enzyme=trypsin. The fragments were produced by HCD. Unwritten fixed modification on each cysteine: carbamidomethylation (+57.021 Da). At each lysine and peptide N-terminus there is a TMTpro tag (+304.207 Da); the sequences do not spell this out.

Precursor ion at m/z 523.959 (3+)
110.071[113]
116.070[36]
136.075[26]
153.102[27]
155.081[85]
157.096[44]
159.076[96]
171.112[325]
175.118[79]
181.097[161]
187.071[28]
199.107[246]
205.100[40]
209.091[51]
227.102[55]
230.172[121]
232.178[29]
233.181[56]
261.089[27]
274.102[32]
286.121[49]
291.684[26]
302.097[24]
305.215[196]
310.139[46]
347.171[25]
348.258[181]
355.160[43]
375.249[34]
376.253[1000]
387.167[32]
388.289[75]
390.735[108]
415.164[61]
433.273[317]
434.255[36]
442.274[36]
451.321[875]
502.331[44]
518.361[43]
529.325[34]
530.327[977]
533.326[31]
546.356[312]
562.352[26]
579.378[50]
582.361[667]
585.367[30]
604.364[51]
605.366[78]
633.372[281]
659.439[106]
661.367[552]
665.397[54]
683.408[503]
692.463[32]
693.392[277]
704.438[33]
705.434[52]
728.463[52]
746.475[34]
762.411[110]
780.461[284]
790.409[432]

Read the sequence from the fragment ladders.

At charge 3+, a precursor m/z of 523.959 gives a neutral mass of 1568.855 Da.

The y series is read from the C-terminus and starts from water plus a proton (19.018):
y1 451.321: +432.303 = K(+304.21)
y2 582.361: +131.040 = M
y3 683.408: +101.047 = T
y4 780.461: +97.053 = P
Beyond the last y ion, up to the whole peptide (MH+): 789.40 = residues left unassigned

The b ions, taken from the N-terminus, build up from a proton (1.007):
b1 376.253: +375.246 = A with the terminal +304.21
b3 530.327: +154.074 = perhaps G + P (order unknown)
b4 661.367: +131.040 = M
b5 790.409: +129.042 = E

These steps get as far as A<gap 154.074>MEPTMK, leaving the gaps open.

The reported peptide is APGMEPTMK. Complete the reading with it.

154.074 = PG (calculated 154.074)
Total: 1568.855 Da calculated, 1568.855 Da from the precursor.

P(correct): 0.99
Assignments: 155.081 (internal PG); 171.112 (internal PT-CO); 181.097 (internal PT-H2O); 199.107 (internal PT); 209.091 (internal EP-H2O); 227.102 (internal EP); 261.089 (internal ME); 286.121 (internal PGM); 291.684 (y2++); 305.215 (intact tag); 348.258 (a1+); 376.253 (b1+); 390.735 (y4++); 415.164 (internal PGME); 451.321 (y1+); 502.331 (a3+); 530.327 (b3+); 582.361 (y2+); 633.372 (a4+); 661.367 (b4+); 665.397 (y3-H2O+); 683.408 (y3+); 762.411 (a5+); 780.461 (y4+); 790.409 (b5+)